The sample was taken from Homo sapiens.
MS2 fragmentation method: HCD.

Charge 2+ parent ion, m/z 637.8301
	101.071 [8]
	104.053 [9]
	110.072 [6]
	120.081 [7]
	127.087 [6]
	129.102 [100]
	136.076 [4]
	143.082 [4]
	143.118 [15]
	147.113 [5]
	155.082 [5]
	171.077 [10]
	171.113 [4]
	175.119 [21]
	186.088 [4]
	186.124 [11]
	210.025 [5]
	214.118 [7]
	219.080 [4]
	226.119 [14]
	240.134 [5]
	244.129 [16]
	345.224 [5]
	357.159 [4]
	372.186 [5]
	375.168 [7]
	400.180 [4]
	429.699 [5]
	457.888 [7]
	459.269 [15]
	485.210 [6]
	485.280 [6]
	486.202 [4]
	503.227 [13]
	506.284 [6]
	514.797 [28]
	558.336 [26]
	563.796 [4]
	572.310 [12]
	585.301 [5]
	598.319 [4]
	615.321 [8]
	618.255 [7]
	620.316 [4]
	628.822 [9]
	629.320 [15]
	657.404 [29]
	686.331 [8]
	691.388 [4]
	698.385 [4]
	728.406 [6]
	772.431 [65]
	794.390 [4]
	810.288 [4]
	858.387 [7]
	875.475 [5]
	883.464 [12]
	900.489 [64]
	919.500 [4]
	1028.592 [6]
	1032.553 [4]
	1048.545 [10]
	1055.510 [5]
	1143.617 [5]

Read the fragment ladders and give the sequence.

For the precursor at m/z 637.8301 in charge state 2+, the neutral mass is 1273.646 Da.

y ions: C-terminus first, starting mass water plus a proton (19.018):
y1 175.119: +156.101 = R
y3 345.224: +170.105 = a gap that could be A + V, or G + L/I
y4 459.269: +114.045 = N
y5 558.336: +99.067 = V
y6 657.404: +99.068 = V
y7 772.431: +115.027 = D
y8 900.489: +128.058 = Q
y9 1028.592: +128.103 = K
y10 1143.617: +115.025 = tentatively D
Subtracting the last y ion from MH+: 131.04 = M

b series (read from the N-terminus; start 1.007, a proton):
b(n) 375.168: +374.161 = an open gap
b(n) 503.227: +128.059 = Q
b(n) 618.255: +115.028 = D

Result: M[115.025]KQDVVN[170.105]R, incomplete where a mass is shown.

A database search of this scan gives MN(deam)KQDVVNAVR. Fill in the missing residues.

N(deam) weighs 115.027, for the gap of 115.025.
AV weighs 170.106, for the gap of 170.105.
Whole peptide: calculated 1273.645 Da, measured 1273.646.

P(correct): 99%
Interpreted peaks:
101.071 Imm-Q
104.053 Imm-M
143.118 internal AV-28
171.113 internal AV
175.119 y1
186.088 internal NA
186.124 internal VN-28
214.118 internal VN
219.080 a2
244.129 internal N(deam)K
345.224 y3
357.159 b3-18
372.186 internal N(deam)KQ
375.168 b3
459.269 y4
486.202 b4-17
503.227 b4
506.284 y9-17^2
514.797 y9^2
558.336 y5
563.796 y10-17^2
572.310 y10^2
618.255 b5
628.822 precursor-18^2
629.320 precursor-17^2
657.404 y6
772.431 y7
883.464 y8-17
900.489 y8
1028.592 y9
1143.617 y10